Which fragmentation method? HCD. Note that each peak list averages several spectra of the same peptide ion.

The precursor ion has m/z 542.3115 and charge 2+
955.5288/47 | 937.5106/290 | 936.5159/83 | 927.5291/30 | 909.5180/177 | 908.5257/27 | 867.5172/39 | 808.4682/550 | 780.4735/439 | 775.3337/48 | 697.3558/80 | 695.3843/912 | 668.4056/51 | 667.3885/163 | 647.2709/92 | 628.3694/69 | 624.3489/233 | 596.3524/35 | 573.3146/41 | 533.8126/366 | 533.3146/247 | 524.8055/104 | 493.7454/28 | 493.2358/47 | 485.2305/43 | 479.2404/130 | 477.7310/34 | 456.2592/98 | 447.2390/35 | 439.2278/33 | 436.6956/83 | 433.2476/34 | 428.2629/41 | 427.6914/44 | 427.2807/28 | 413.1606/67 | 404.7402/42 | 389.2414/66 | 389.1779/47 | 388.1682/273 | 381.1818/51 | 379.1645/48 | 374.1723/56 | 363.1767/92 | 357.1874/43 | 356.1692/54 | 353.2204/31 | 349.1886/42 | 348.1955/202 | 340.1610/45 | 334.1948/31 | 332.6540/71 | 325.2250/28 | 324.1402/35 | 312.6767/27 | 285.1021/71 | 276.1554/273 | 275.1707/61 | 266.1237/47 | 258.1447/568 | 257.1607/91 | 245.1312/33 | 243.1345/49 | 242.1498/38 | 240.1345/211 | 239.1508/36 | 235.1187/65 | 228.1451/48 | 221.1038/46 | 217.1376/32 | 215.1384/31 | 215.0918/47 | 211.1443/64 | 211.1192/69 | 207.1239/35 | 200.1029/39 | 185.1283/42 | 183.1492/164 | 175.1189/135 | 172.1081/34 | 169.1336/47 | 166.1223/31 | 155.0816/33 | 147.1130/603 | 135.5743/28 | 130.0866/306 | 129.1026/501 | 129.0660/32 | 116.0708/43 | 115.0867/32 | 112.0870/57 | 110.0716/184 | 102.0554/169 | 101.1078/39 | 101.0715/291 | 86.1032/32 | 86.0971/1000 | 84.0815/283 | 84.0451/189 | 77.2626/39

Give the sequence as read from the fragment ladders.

The precursor sits at m/z 542.3115 with charge 2+, so the neutral mass is 1082.608 Da.

The y-ion series, read from the C-terminus, with a start of 19.018 (water plus a proton):
y1 147.1130: +128.0952 = K
y2 276.1554: +129.0424 = tentatively E
y3 389.2414: +113.0860 = L/I
y 628.3694: +239.1280 = unidentified residues
End of the y ladder to MH+: 455.25 = unidentified residues

b series, reading in from the N-terminus, initial value a proton (1.007):
b2 228.1451: +227.1378 = a gap (could be A + R, or L/I + N, or Q + V, in either order)
b3 357.1874: +129.0423 = E
b4 456.2592: +99.0718 = V
b6 624.3489: +168.0897 = a gap (could be A + P, in either order)
b7 695.3843: +71.0354 = A
b8 808.4682: +113.0839 = L/I
b9 937.5106: +129.0424 = tentatively E
Step from the final b ion to the whole peptide (MH+ - H2O): 128.09 = K

Together the steps give [227.1378 Da]EV[168.0897 Da]AL[129.0424 Da]K, with each open stretch written as its mass. Each L may be isoleucine.

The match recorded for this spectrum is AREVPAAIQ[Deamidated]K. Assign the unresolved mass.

The gap of 227.1378 is AR, calculated 227.138.
The gap of 168.0897 is PA, calculated 168.090.
The gap of 129.0424 is Q[Deamidated], calculated 129.043.
Its calculated mass is 1082.608 Da, and the precursor gives 1082.608.

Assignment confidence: 99%
Fragment annotation:
m/z 86.0971: immonium L/I
m/z 695.3843: b(7)
m/z 147.1130: y(1)
m/z 258.1447: y(2)-H2O
m/z 808.4682: b(8)
m/z 129.1026: y(1)-H2O
m/z 780.4735: a(8)
m/z 130.0866: y(1)-NH3
m/z 937.5106: b(9)
m/z 84.0815: immonium K-NH3
m/z 276.1554: y(2)
m/z 533.3146: precursor-H2O++
m/z 624.3489: b(6)
m/z 240.1345: int(PAA)
m/z 348.1955: b(7)++
m/z 84.0451: immonium E-H2O
m/z 909.5180: a(9)
m/z 102.0554: immonium E
m/z 667.3885: a(7)
m/z 456.2592: b(4)
m/z 628.3694: y(6)
m/z 211.1192: b(2)-NH3
m/z 389.2414: y(3)
m/z 112.0870: immonium R-NH3
m/z 243.1345: int(IQ[Deamidated])
m/z 228.1451: b(2)
m/z 340.1610: b(3)-NH3
m/z 357.1874: b(3)
m/z 404.7402: b(8)++
m/z 185.1283: int(AI)
m/z 428.2629: a(4)
m/z 101.1078: immonium K
m/z 596.3524: a(6)
m/z 439.2278: b(4)-NH3
m/z 215.1384: int(IQ[Deamidated]-CO)
m/z 353.2204: int(PAAI)
m/z 312.6767: b(6)++